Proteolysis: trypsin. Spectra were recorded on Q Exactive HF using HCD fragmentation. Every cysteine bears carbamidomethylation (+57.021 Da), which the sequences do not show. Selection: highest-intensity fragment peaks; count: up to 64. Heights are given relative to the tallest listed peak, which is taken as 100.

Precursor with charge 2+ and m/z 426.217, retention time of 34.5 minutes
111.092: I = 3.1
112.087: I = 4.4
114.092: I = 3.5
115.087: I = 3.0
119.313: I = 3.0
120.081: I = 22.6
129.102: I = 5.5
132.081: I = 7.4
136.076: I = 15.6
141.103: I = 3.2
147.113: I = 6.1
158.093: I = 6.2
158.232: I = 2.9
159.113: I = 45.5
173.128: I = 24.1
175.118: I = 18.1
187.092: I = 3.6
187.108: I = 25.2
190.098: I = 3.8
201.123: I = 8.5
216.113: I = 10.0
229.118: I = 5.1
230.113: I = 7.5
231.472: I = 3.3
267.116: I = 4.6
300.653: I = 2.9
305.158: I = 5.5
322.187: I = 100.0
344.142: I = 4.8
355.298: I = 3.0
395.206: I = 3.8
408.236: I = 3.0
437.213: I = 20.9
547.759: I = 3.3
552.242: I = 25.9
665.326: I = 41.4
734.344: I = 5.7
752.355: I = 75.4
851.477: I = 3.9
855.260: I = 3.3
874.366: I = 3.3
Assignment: VSLDDFR
Confidence: high
PTMs: none | Backbone bonds with an ion: 6 of 6 | Precursor neutral mass: 850.419 Da | Termini: one end was not made by the enzyme
Annotation:
112.087  immonium R-NH3
120.081  immonium F
158.093  y1-NH3+
159.113  a2+
173.128  internal-SL-CO
175.118  y1+
187.108  b2+
201.123  internal-SL
229.118  internal-LD
305.158  y2-NH3+
322.187  y2+
344.142  internal-LDD
437.213  y3+
552.242  y4+
665.326  y5+
734.344  y6-H2O+
752.355  y6+